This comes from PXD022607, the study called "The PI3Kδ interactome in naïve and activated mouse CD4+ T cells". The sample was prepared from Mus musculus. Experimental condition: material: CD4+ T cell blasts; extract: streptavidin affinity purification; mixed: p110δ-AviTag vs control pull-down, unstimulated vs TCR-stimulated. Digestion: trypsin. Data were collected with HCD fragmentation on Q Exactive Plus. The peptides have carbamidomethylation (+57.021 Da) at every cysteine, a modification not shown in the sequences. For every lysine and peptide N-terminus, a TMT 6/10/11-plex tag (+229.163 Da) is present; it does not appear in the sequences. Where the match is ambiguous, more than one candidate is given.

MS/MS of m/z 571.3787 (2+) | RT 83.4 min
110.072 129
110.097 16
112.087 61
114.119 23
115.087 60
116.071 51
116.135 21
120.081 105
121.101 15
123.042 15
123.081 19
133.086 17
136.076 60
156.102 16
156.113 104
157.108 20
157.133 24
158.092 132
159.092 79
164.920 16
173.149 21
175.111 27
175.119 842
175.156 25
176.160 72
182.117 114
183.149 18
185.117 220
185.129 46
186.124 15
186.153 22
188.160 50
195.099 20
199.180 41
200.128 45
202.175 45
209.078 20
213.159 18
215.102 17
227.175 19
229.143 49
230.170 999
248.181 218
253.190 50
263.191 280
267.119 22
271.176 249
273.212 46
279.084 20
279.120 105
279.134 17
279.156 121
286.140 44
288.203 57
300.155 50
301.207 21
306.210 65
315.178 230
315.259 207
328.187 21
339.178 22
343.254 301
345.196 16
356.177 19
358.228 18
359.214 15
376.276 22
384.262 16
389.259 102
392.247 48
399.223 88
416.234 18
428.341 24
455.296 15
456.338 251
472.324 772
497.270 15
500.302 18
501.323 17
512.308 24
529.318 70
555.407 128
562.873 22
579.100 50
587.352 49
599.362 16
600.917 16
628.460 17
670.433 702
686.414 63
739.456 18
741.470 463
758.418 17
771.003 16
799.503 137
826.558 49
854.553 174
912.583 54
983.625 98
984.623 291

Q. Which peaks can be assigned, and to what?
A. 175.119 y1 +R | 288.203 y2 +L | 472.324 y4 +AI | 587.352 y5 +D | 686.414 y6 +V | 799.503 y7 +L | 343.254 b1 +L | 456.338 b2 +L | 555.407 b3 +V | 670.433 b4 +D | 741.470 b5 +A | 854.553 b6 +I | 157.108 y1-H2O | 158.092 y1-NH3 | 271.176 y2-NH3 | 384.262 y3-NH3 | 455.296 y4-NH3 | 315.259 a1 | 428.341 a2 | 826.558 a6 | 157.133 int AI-CO | 185.129 int AI | 199.180 int IL-CO | 213.159 int LV | 215.102 int VD | 227.175 int IL | 286.140 int VDA | 300.155 int DAI | 328.187 int LVD | 399.223 int LVDA | 112.087 imm. R-NH3 | 230.170 intact tag

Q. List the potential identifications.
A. LLVDAILR
Est. probability: 0.99

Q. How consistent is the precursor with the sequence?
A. Theory gives m/z 571.3789; the error is then -0.4 ppm.

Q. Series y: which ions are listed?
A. y1, y2, y4, y5, y6 and y7.

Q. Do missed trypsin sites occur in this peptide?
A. No missed sites.